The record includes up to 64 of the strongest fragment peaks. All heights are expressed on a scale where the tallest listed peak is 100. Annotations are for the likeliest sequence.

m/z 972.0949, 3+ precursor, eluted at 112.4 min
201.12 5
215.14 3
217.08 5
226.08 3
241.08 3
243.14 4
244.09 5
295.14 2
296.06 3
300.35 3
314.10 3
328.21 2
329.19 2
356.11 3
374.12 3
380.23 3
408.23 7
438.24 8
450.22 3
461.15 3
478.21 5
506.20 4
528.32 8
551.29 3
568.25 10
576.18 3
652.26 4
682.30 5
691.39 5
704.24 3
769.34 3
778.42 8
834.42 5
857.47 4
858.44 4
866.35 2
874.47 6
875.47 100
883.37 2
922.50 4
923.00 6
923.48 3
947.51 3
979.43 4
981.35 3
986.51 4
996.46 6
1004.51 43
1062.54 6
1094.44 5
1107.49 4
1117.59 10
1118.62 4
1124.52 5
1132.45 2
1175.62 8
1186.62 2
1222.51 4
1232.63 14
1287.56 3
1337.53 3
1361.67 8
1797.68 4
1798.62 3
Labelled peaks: [(328.21, "y2 +FR(+6)"), (528.32, "y4 +SL"), (691.39, "y5 +Y"), (778.42, "y6 +S"), (875.47, "y7 +P"), (438.24, "y7²⁺"), (1004.51, "y8 +E"), (1117.59, "y9 +I"), (1232.63, "y10 +D"), (1361.67, "y11 +E"), (296.06, "b3 +AGS(ph)"), (506.20, "b5 +PL"), (981.35, "b9"), (1094.44, "b10 +L"), (1222.51, "b11 +Q"), (1337.53, "b12 +D"), (1797.68, "b16"), (857.47, "y7-H2O"), (858.44, "y7-NH3"), (986.51, "y8-H2O"), (295.14, "b4-H3PO4"), (408.23, "b5-H3PO4"), (568.25, "b6-H3PO4"), (682.30, "b7-H3PO4"), (769.34, "b8-H3PO4"), (883.37, "b9-H3PO4"), (996.46, "b10-H3PO4"), (1124.52, "b11-H3PO4"), (478.21, "a5"), (201.12, "internal SL"), (215.14, "internal IE-CO"), (217.08, "internal SE"), (243.14, "internal IE"), (244.09, "internal QD"), (356.11, "internal EED-H2O"), (374.12, "internal EED"), (461.15, "internal DSEE")]
Possible sequences:
1. AGS(ph)PLC(cam)NSNLQDSEEDIEPSYSLFR(+6), 0.99
Modifications: phosphorylation on S3, carbamidomethylation on C6 and a heavy SILAC label on R25
Elemental formula: C113[13C]6H183N32O49PS
Mass error: +5.4 ppm
Matched intensity: 77%
Bonds covered: 15 of 24

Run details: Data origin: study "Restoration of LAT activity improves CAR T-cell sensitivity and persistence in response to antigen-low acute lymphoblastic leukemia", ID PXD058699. Species sampled: Homo sapiens. The sample: strain: Jurkat (CD22BBz CAR clone) co-incubated with NALM6; material: cells; time: 15 min co-incubation; extract: phosphopeptides (TiO2 and Fe-NTA enrichment); fraction: high pH fraction 6. Proteolytic enzyme: trypsin. The instrument was Q Exactive HF-X, and the fragmentation method was HCD.